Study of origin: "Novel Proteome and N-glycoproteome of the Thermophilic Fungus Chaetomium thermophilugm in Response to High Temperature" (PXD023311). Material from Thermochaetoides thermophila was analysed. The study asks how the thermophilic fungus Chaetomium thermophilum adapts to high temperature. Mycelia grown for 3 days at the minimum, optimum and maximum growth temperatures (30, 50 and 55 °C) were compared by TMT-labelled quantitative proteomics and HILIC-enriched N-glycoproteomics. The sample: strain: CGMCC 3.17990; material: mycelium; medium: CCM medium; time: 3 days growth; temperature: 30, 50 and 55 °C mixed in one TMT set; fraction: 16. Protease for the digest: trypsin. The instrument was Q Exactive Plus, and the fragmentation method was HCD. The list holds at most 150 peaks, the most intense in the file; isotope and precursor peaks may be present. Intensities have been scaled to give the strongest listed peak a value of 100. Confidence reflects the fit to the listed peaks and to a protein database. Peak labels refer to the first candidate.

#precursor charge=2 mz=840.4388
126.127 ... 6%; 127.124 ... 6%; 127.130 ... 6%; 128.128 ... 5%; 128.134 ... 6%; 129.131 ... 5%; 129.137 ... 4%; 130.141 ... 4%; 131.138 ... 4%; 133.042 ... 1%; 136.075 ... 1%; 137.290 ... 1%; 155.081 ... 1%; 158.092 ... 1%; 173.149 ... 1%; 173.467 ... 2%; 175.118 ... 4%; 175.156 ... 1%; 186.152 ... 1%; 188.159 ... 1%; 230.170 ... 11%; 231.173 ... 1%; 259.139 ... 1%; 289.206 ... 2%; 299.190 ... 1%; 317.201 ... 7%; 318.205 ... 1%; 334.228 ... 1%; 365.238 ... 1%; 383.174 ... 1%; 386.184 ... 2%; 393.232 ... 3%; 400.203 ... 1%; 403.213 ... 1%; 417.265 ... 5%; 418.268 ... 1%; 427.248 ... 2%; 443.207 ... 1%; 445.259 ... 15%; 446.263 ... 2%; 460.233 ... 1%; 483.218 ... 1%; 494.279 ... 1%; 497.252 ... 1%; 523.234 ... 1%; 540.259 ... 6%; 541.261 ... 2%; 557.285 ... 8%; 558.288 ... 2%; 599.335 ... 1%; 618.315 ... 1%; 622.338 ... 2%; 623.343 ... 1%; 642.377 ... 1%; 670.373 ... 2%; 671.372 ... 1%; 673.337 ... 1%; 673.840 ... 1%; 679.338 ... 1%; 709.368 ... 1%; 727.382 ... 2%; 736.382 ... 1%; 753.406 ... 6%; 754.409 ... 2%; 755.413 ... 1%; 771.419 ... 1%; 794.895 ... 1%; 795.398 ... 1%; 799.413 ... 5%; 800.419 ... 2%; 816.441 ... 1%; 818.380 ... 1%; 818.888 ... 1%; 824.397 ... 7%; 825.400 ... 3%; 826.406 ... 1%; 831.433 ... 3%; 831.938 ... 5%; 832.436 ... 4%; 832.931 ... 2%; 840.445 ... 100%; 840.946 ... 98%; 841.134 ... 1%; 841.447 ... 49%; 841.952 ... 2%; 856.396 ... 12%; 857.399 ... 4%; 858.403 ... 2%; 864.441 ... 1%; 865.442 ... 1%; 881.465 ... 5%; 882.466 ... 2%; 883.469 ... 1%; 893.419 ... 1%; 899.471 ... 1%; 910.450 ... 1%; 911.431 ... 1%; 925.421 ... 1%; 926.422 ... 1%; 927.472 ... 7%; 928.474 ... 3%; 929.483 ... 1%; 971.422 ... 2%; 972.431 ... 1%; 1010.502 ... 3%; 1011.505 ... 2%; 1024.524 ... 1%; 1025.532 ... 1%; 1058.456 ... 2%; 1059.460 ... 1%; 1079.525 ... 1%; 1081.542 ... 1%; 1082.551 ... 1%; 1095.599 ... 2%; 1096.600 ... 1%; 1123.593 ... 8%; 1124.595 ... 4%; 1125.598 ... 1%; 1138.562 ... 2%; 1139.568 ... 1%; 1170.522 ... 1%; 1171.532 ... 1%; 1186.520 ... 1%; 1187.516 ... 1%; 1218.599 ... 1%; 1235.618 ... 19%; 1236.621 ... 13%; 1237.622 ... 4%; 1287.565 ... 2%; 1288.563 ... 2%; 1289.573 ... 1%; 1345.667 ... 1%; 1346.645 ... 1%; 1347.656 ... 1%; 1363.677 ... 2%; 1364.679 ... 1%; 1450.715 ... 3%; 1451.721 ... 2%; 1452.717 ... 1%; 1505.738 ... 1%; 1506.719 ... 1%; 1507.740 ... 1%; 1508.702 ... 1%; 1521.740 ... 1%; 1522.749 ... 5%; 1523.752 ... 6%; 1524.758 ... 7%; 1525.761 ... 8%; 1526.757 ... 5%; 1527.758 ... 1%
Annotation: y1 175.118, y3 403.213, y4 460.233, y5 557.285, y7 753.406, y8 881.465, y9 1010.502, y10 1081.542, y11 1138.562, y12 1235.618, y12^2+ 618.315, y13 1363.677, b1 317.201, b2 445.259, b4 599.335, b5 670.373, b6 799.413, b7 927.472, b8 1024.524, b9 1123.593, y1-17 158.092, y3-17 386.184, y4-17 443.207, y5-17 540.259, y7-17 736.382, y8-17 864.441, y12-17 1218.599, y13-18 1345.667, y13-17 1346.645, y13-18^2+ 673.337, b2-18 427.248, b7-17 910.450, a1 289.206, a2 417.265, a5 642.377, a6 771.419, a7 899.471, a9 1095.599, precursor-18^2+ 831.433, precursor^2+ 840.445, internal-PG 155.081, internal-PGPM 383.174, internal-PGAEQ 483.218, intact tag 230.170, reporter 126.127, reporter 127.124, reporter 127.130, reporter 128.128, reporter 128.134, reporter 129.131, reporter 129.137, reporter 130.141, reporter 131.138, intact tag iso1 231.173, b1 iso1 318.205, a2 iso1 418.268, b2 iso1 446.263, y5-17 iso1 541.261, y5 iso1 558.288, b5 iso1 671.372, y13-18^2+ iso1 673.840, y7 iso1 754.409, y7 iso2 755.413, b6 iso1 800.419, precursor-18^2+ iso1 831.938, precursor-18^2+ iso2 832.436, precursor-18^2+ iso3 832.931, precursor^2+ iso1 840.946, precursor^2+ iso2 841.447, precursor^2+ iso3 841.952, y8-17 iso1 865.442, y8 iso1 882.466, y8 iso2 883.469, b7 iso1 928.474, b7 iso2 929.483, y9 iso1 1011.505, b8 iso1 1025.532, y10 iso1 1082.551, a9 iso1 1096.600, b9 iso1 1124.595, b9 iso2 1125.598, y11 iso1 1139.568, y12 iso1 1236.621, y12 iso2 1237.622, y13-17 iso1 1347.656, y13 iso1 1364.679
Leading candidate: (tmt)-SQPGAEQPVPGPMR
Posterior probability: 99%
Competing matches: none
PTMs: a TMT 6/10/11-plex tag on the N-terminus
Explained intensity: 81%
Protein match: Ser/thr protein phosphatase family-like protein (CTHT_0008110, G0RZY9)
Residues: 25-38
Precursor neutral mass: 1678.863 Da
Peptide ends: one end was not made by the enzyme
Stretches of unproven order: P12-M13